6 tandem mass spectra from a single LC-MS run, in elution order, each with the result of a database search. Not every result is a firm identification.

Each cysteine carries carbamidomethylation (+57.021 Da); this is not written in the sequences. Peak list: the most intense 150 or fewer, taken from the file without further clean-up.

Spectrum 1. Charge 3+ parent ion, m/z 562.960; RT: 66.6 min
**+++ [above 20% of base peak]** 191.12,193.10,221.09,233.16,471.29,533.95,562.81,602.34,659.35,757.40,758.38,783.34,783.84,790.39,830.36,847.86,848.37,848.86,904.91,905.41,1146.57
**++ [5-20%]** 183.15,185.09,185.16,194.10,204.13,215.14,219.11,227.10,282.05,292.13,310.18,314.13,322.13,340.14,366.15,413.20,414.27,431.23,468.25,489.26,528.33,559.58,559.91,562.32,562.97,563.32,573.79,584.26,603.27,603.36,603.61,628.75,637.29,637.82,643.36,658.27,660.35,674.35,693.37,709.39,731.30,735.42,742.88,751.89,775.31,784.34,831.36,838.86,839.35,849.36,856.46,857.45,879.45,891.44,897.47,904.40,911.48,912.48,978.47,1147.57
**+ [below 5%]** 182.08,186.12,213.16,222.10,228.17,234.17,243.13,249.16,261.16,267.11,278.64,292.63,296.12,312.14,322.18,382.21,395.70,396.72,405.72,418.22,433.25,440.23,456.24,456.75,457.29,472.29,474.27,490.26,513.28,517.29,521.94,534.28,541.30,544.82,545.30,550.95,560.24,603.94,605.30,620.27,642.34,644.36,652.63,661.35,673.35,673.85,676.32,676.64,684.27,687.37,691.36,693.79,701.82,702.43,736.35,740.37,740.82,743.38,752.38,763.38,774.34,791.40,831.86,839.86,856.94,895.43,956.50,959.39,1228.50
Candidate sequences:
- SPQ(deam)VKPASTMGMGPLGK, confident, 99%
Calculated monoisotopic mass: 1685.8481 Da; Bonds covered: 13 of 16; Observed mass: 1685.858 Da
Peak assignments:
ion	m/z
b2	185.09
y2-H2O	186.12
y2	204.13
b3-H2O	296.12
b3	314.13
y8++	395.70
b4	413.20
y4	414.27
b9-H2O++	440.23
y5	471.29
y5 M+1	472.29
y16+++	533.95
y16+++ M+1	534.28
b5	541.30
y12++	573.79
y6	602.34
b13++	637.29
y7-NH3	642.34
y7	659.35
y7 M+1	660.35
y14++	687.37
b7	709.39
y15-H2O++	742.88
y15-NH3++	743.38
y15++	751.89
y8	790.39
y8 M+1	791.40
b9-H2O	879.45
y9	891.44
b9	897.47
y10	978.47
y12	1146.57
y12 M+1	1147.57

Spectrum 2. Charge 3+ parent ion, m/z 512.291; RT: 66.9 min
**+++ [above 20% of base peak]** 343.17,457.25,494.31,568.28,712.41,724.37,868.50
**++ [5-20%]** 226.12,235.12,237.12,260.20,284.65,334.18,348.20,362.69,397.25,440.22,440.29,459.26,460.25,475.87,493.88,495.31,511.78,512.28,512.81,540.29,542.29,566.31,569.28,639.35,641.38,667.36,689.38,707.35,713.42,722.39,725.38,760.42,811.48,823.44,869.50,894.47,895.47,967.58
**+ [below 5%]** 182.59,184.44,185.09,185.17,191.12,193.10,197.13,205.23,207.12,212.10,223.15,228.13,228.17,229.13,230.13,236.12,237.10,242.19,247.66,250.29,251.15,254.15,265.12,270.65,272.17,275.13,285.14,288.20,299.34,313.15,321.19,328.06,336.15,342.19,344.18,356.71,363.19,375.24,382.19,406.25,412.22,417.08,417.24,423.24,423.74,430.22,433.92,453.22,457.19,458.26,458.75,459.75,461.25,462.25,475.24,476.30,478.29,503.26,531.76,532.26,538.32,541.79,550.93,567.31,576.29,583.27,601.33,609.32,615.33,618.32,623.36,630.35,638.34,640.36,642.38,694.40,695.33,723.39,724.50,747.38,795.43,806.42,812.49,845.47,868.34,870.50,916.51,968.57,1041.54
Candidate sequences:
- RAN(deam)PQVGVAFPHIK, confident, 98%
Calculated monoisotopic mass: 1533.8416 Da; Bonds covered: 10 of 13; Observed mass: 1533.851 Da
Peak assignments:
ion	m/z
internal PH-CO	207.12
b4-NH3++	212.10
internal HI-CO	223.15
internal PQ	226.12
internal QV	228.13
internal PH	235.12
internal PH M+1	236.12
y2-H2O	242.19
y4++	247.66
internal HI	251.15
y2	260.20
b5++	284.65
y5++	321.19
b6++	334.18
b3	343.17
b3 M+1	344.18
y6-NH3++	348.20
y6++	356.71
b7++	362.69
b7++ M+1	363.19
internal FPH	382.19
y3	397.25
y7++	406.25
b8++	412.22
b4	440.22
internal AFPH	453.22
y4-H2O	476.30
y4	494.31
y4 M+1	495.31
a5	540.29
b5	568.28
b5 M+1	569.28
b12++	638.34
y5	641.38
y5 M+1	642.38
b6	667.36
b7-NH3	707.35
y6	712.41
y6 M+1	713.42
b7	724.37
b7 M+1	725.38
b8-NH3	806.42
y7	811.48
y7 M+1	812.49
b8	823.44
y8	868.50
y8 M+1	869.50
y8 M+2	870.50
b9	894.47
b9 M+1	895.47
y9	967.58
y9 M+1	968.57
b10	1041.54

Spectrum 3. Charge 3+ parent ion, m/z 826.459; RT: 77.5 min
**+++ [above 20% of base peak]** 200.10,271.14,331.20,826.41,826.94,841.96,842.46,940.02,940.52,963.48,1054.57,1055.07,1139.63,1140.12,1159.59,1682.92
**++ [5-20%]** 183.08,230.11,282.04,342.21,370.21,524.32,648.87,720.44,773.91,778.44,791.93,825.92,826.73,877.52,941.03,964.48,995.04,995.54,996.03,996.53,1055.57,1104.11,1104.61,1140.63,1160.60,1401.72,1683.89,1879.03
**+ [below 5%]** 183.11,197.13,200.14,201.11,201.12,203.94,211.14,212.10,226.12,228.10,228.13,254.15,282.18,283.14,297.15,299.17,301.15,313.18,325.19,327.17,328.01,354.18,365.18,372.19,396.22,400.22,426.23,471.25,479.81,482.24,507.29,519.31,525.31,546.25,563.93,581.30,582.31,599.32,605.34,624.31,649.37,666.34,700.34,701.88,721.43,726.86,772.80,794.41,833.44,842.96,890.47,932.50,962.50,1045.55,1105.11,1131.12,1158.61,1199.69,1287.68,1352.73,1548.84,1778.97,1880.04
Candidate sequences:
- AQAVTQPVPLANKPVPAQ(deam)STFPSK, confident, 99%
Calculated monoisotopic mass: 2476.3326 Da; Bonds covered: 12 of 23; Observed mass: 2476.355 Da
Peak assignments:
ion	m/z
b2-NH3	183.08
internal VT-H2O	183.11
internal PV	197.13
b2	200.10
b2 M+1	201.11
internal VT	201.12
internal PL	211.14
internal TQ-H2O	212.10
internal QP	226.12
internal TQ	230.11
b3	271.14
internal PLA	282.18
internal QAV	299.17
y3-H2O	313.18
internal QPV	325.19
internal TQP	327.17
y3	331.20
a4	342.21
b4	370.21
internal PLAN	396.22
internal QAVT	400.22
internal VTQP	426.23
b5	471.25
y9++	482.24
internal PLANK	524.32
b6-H2O	581.30
b6	599.32
y6	666.34
y16-NH3++	833.44
y16++	841.96
y16++ M+1	842.46
y16++ M+2	842.96
y18++	940.02
y18++ M+1	940.52
y18++ M+2	941.03
y9	963.48
y9 M+1	964.48
y19-H2O++	995.04
y19-NH3++	995.54
y20-H2O++	1045.55
y20++	1054.57
y20++ M+1	1055.07
y20++ M+2	1055.57
y21++	1104.11
y21++ M+1	1104.61
y21++ M+2	1105.11
y22-NH3++	1131.12
y22++	1139.63
y22++ M+1	1140.12
y22++ M+2	1140.63
y11	1159.59
y11 M+1	1160.60
y12	1287.68
y13	1401.72
y16	1682.92
y18	1879.03
y18 M+1	1880.04

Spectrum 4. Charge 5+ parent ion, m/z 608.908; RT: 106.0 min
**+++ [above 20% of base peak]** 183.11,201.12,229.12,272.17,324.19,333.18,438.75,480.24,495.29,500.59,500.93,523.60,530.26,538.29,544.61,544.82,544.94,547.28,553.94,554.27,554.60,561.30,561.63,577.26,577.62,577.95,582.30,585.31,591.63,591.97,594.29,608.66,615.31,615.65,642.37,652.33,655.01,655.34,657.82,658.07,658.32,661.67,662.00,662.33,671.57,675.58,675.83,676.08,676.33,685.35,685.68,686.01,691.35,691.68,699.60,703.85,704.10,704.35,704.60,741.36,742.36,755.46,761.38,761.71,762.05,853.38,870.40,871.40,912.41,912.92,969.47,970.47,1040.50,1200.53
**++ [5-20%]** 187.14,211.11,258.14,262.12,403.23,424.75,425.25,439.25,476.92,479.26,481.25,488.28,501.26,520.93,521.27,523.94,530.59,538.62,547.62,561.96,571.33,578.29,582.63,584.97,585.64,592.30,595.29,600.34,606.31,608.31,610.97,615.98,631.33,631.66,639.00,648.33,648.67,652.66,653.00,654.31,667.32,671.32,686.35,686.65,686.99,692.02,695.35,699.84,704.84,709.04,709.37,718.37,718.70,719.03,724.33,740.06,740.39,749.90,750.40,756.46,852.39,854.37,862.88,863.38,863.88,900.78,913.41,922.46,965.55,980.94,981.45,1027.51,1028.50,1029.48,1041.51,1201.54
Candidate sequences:
- EVLAGRPLFPHVLCHNCAVEFNFGQ(deam)K, confident, 98%
Calculated monoisotopic mass: 3039.4848 Da; Bonds covered: 14 of 25; Observed mass: 3039.504 Da
Peak assignments:
ion	m/z
a2	201.12
b2-H2O	211.11
b2	229.12
y2-H2O	258.14
b3-H2O	324.19
y3	333.18
y4	480.24
y4 M+1	481.25
y5-NH3	577.26
y5	594.29
y5 M+1	595.29
b11-H2O++	600.34
y17+++	686.65
y17+++ M+1	686.99
b18+++	691.35
b18+++ M+1	691.68
b18+++ M+2	692.02
y6-NH3	724.33
y6	741.36
y6 M+1	742.36
y7-H2O	852.39
y7-NH3	853.38
y14++	862.88
y14++ M+1	863.38
y14++ M+2	863.88
y7	870.40
y7 M+1	871.40
y15++	912.41
y15++ M+1	912.92
y15++ M+2	913.41
b24+++	922.46
b9-H2O	965.55
y8	969.47
y8 M+1	970.47
y16++	980.94
y16++ M+1	981.45
b18-H2O++	1027.51
y17++	1029.48
y9	1040.50
y9 M+1	1041.51
y10	1200.53
y10 M+1	1201.54

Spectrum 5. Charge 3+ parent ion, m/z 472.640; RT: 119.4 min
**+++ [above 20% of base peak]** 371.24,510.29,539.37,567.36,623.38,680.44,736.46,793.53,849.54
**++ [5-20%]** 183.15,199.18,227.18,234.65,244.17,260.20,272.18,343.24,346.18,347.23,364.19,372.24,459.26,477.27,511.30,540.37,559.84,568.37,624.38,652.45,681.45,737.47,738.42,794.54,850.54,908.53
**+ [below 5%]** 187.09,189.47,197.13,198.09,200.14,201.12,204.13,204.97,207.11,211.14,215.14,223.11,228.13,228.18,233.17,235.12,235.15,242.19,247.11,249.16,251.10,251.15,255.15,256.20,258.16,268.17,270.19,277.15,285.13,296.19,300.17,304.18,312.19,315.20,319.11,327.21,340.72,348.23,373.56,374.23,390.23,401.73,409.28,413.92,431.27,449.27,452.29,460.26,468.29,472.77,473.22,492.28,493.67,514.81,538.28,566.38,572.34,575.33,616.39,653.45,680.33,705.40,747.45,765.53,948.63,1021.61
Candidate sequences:
- RTLPVLLLYSIK, confident, 99%
Calculated monoisotopic mass: 1414.8912 Da; Bonds covered: 9 of 11; Observed mass: 1414.898 Da
Peak assignments:
ion	m/z
internal LP-CO	183.15
internal PV	197.13
internal LL-CO	199.18
internal SI	201.12
internal LP	211.14
internal TL	215.14
internal YS-CO	223.11
internal LL	227.18
internal LL M+1	228.18
b4++	234.65
b4++ M+1	235.15
y2-H2O	242.19
internal LY-CO	249.16
internal YS	251.10
b2	258.16
y2	260.20
internal LY	277.15
y5++	312.19
b6++	340.72
a3	343.24
internal LYS-H2O	346.18
y3	347.23
y3 M+1	348.23
internal LYS	364.19
b3	371.24
b3 M+1	372.24
b4	468.29
internal LLYS	477.27
y4-H2O	492.28
y4	510.29
y4 M+1	511.30
a5	539.37
a5 M+1	540.37
b5	567.36
b5 M+1	568.37
y5	623.38
y5 M+1	624.38
a6	652.45
a6 M+1	653.45
b6	680.44
b6 M+1	681.45
y6	736.46
y6 M+1	737.47
a7	765.53
b7	793.53
y7	849.54
y7 M+1	850.54

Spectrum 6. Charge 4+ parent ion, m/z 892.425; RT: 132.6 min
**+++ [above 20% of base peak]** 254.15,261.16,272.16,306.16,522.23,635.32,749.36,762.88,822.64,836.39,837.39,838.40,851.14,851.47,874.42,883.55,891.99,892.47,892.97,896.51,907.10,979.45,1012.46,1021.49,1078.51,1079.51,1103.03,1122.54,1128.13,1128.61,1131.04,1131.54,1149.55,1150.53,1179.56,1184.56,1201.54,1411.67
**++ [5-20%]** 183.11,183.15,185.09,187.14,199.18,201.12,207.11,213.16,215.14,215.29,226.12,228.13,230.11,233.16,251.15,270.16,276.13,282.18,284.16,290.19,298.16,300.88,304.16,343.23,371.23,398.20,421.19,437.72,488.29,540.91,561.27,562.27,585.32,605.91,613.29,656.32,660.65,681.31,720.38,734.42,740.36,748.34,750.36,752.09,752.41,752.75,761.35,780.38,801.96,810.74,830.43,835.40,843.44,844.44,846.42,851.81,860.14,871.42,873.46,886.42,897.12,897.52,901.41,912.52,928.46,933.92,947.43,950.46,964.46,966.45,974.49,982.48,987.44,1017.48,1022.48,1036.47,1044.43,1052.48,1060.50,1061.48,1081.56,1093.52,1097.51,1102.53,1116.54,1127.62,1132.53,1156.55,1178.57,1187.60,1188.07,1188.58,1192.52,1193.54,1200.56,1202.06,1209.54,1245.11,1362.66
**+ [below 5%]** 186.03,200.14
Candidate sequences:
- LSAVQ(deam)FMLNNHTSEHFSFLGINNQSNLTDMR, possible, 55%
- LSAVQFMLNN(deam)HTSEHFSFLGINNQSNLTDMR, unlikely, 20%
- LSAVQFMLN(deam)NHTSEHFSFLGINNQSNLTDMR, unlikely, 15%
Same sequence; the site is what is uncertain.
Observed mass: 3565.671 Da
Peak assignments, taking the likeliest candidate:
ion	m/z
b2-H2O	183.11
b2	201.12
b3-H2O	254.15
b3	272.16
y2	306.16
a4	343.23
b4	371.23
y3	421.19
y4	522.23
y5	635.32
y6	749.36
y6 M+1	750.36
b7-NH3	761.35
y7	836.39
y7 M+1	837.39
y7 M+2	838.40
y15-H2O++	846.42
b8-H2O	873.46
b8-NH3	874.42
y8-NH3	947.43
y8	964.46
y9-H2O	1060.50
y9-NH3	1061.48
y9	1078.51
y9 M+1	1079.51
b10-NH3	1102.53
b19++	1103.03
b20-H2O++	1122.54
b20++	1131.54
b21-NH3++	1179.56
b21++	1188.07
b21++ M+1	1188.58
y10	1192.52
b22++	1245.11
y12	1362.66

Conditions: Taxonomy: Homo sapiens. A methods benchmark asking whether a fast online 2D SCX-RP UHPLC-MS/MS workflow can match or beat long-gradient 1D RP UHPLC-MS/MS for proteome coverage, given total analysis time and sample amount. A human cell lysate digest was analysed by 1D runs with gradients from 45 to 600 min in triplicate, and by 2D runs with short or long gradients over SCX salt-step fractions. Experimental condition: run type: fraction series; material: cell lysate tryptic digest; method: 2D SCX-RP UHPLC-MS/MS, long gradients; fraction: SCX 500 mM salt step. Protein digestion was performed with trypsin. Fragmented by HCD.